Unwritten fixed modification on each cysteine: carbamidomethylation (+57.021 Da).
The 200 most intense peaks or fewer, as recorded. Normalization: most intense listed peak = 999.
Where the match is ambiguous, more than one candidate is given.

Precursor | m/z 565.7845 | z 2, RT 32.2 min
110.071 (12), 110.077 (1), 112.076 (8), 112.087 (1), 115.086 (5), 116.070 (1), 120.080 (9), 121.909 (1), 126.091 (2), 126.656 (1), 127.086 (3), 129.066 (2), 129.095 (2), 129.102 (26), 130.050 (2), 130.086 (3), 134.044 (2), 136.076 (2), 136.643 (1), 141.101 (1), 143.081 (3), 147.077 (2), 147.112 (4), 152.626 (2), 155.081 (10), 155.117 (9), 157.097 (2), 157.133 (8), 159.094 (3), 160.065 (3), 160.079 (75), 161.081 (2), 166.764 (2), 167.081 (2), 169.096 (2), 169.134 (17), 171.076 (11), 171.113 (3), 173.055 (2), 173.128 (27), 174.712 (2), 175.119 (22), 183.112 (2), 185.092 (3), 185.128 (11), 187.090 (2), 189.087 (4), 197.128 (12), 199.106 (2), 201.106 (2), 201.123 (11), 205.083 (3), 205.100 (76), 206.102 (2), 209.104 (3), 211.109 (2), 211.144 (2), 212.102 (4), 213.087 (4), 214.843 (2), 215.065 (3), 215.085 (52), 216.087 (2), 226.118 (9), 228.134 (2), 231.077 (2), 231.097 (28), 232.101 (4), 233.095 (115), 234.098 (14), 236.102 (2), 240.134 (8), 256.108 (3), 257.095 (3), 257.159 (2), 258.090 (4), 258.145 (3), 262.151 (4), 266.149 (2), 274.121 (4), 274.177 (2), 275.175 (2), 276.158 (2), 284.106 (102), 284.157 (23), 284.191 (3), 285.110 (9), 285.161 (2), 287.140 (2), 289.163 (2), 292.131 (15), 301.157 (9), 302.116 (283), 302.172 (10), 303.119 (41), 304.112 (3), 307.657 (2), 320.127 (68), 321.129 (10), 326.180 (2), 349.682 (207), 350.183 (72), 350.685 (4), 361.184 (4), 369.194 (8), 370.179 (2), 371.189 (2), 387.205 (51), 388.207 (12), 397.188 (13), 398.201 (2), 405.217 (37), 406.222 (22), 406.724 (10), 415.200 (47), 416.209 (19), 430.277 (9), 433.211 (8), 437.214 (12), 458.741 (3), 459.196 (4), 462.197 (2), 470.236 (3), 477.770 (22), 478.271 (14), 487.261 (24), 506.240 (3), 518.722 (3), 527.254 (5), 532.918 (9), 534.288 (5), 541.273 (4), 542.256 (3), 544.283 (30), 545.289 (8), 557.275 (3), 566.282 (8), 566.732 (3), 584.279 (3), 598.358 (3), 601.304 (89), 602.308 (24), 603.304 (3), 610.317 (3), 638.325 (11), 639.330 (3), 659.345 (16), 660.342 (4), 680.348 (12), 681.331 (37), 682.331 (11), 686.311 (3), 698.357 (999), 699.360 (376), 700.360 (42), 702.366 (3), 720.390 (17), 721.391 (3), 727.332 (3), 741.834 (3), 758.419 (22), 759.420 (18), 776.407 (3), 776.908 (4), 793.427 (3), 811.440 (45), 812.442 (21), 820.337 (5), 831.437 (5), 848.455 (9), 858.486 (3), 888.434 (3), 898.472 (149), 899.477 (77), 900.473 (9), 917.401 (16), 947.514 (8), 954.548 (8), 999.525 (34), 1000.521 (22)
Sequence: MTSLPGGPQSR
Match confidence: almost certain, 99%
Mods: none
Error: -0.5 ppm
Intensity explained: 78%
Organism: Homo sapiens
Neutral mass: 1129.554 Da
Residues whose order the peaks leave open: P8-Q9
Ions assigned: 175.119 = y(1) | 262.151 = y(2) | 487.261 = y(4) | 544.283 = y(5) | 601.304 = y(6) | 301.157 = y(6)²⁺ | 698.357 = y(7) | 349.682 = y(7)²⁺ | 811.440 = y(8) | 898.472 = y(9) | 999.525 = y(10) | 233.095 = b(2) | 320.127 = b(3) | 433.211 = b(4) | 470.236 = y(4)-NH3 | 527.254 = y(5)-NH3 | 584.279 = y(6)-NH3 | 680.348 = y(7)-H2O | 681.331 = y(7)-NH3 | 793.427 = y(8)-H2O | 215.085 = b(2)-H2O | 302.116 = b(3)-H2O | 415.200 = b(4)-H2O | 205.100 = a(2) | 292.131 = a(3) | 405.217 = a(4) | 557.275 = precursor-NH3²⁺ | 127.086 = int PG-CO | 155.081 = int PG | 171.076 = int TS-H2O | 173.128 = int SL-CO | 183.112 = int SL-H2O | 189.087 = int TS | 201.123 = int SL | 211.144 = int LP | 212.102 = int PGG | 226.118 = int PQ | 302.172 = int TSL | 437.214 = int PGGPQ | 112.087 = immonium R-NH3 | 206.102 = a(2)+i | 216.087 = b(2)-H2O+i | 234.098 = b(2)+i | 303.119 = b(3)-H2O+i | 321.129 = b(3)+i | 350.183 = y(7)²⁺+i | 350.685 = y(7)²⁺+2i | 545.289 = y(5)+i | 602.308 = y(6)+i | 682.331 = y(7)-NH3+i | 699.360 = y(7)+i | 700.360 = y(7)+2i | 812.442 = y(8)+i | 899.477 = y(9)+i | 900.473 = y(9)+2i | 1000.521 = y(10)+i

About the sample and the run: In terms of species, the sample is from Homo sapiens. These are HCD spectra.